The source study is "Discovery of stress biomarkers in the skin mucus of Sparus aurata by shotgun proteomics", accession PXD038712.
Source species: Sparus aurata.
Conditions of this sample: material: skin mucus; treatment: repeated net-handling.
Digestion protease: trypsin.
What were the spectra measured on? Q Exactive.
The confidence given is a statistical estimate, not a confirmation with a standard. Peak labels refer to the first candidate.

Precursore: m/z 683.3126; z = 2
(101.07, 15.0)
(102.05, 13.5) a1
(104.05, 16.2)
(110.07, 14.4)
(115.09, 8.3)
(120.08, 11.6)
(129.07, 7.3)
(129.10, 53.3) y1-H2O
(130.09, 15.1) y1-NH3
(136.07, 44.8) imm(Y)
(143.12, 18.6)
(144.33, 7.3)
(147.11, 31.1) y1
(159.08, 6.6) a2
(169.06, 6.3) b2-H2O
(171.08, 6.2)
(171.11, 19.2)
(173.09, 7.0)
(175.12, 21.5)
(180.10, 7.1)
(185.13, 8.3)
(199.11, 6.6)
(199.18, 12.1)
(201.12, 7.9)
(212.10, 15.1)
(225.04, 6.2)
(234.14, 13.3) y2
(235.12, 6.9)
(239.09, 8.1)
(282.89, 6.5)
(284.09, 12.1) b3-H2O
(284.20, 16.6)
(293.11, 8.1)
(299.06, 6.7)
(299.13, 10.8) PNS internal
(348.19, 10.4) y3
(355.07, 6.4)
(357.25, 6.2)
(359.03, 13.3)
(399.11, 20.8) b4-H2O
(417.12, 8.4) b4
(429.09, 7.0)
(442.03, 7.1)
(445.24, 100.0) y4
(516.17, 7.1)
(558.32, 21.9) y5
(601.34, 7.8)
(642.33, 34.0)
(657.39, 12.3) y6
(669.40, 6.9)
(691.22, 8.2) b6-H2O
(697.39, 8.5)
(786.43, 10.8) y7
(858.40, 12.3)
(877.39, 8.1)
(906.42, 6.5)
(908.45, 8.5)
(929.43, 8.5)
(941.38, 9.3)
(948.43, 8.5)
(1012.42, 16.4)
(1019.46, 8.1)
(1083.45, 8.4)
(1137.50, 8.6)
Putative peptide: EGDDYEVIPNSK, 0.99
Modifications: none | Explained intensity: 46% | Cleavages seen: 8 of 11 | Protein match: Structural maintenance of chromosomes protein (SMC4, A0A671UXY6) | Observed mass: 1364.611 Da